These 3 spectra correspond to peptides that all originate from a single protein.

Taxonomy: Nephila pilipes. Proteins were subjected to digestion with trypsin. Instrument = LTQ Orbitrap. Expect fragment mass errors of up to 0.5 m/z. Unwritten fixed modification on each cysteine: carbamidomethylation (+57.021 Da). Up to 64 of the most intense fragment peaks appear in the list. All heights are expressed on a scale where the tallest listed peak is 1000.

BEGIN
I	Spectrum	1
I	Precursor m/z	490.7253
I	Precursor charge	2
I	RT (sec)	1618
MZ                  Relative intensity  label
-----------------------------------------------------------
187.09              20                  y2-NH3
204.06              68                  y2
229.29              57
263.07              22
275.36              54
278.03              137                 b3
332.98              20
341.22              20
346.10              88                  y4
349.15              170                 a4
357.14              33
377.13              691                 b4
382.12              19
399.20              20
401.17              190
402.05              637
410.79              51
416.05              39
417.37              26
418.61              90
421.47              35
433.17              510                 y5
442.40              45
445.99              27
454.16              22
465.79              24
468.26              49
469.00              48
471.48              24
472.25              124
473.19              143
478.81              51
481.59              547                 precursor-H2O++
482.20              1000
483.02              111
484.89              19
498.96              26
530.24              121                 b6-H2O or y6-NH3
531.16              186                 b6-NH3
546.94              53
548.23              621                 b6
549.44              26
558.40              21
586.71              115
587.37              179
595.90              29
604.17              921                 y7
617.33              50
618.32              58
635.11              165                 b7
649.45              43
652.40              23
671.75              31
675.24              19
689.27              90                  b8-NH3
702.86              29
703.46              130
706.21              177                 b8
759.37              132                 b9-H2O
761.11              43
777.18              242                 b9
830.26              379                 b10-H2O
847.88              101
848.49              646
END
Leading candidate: GGYVGNSAAAN - firm

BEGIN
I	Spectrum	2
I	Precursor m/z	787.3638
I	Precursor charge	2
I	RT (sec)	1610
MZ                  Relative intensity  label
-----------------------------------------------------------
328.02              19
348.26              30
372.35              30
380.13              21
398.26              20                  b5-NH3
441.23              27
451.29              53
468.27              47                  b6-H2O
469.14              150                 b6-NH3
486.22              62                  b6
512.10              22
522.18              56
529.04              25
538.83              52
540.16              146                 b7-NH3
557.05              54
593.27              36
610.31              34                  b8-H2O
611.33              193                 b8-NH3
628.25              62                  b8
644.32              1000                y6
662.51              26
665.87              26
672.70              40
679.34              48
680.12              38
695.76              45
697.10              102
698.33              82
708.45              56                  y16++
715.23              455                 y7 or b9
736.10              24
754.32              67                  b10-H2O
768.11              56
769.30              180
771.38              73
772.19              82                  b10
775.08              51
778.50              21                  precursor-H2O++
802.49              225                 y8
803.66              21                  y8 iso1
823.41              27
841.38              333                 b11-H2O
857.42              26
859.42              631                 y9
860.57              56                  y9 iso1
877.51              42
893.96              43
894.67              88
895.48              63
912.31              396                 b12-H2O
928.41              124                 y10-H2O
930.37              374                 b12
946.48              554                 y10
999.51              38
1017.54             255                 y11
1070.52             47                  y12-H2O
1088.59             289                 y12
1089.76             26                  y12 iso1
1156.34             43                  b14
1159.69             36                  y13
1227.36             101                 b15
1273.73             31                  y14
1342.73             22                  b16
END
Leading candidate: SAAANAAASGSAPEADGR - firm

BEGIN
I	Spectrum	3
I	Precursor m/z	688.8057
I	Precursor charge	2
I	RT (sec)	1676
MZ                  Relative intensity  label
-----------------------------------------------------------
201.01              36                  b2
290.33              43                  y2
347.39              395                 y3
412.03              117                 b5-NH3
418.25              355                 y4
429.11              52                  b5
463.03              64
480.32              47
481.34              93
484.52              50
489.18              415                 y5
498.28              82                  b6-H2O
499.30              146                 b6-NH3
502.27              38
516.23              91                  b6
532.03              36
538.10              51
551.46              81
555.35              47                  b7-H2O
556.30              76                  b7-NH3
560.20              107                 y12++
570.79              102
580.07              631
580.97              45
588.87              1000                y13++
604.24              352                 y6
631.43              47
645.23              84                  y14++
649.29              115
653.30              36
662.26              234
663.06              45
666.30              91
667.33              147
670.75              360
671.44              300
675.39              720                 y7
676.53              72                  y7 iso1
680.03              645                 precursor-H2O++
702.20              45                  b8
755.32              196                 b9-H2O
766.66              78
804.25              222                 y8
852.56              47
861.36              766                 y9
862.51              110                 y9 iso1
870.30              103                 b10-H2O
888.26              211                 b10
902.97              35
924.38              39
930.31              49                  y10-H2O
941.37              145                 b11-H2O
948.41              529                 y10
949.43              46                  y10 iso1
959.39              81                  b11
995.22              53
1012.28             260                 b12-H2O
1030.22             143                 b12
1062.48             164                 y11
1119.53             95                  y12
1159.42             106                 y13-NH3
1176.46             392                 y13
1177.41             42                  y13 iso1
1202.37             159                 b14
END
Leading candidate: SLGGNSGEADAAGDR - firm

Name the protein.
Major ampullate spidroin 1D variant 1 (MaSp1D1, A0A8X6QZ34).

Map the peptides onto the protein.
SLGGNSGEADAAGDR (757-771), GGYVGNSAAAN (1136-1146), SAAANAAASGSAPEADGR (1142-1159).

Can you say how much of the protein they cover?
They cover 39 of 1347 residues (3%).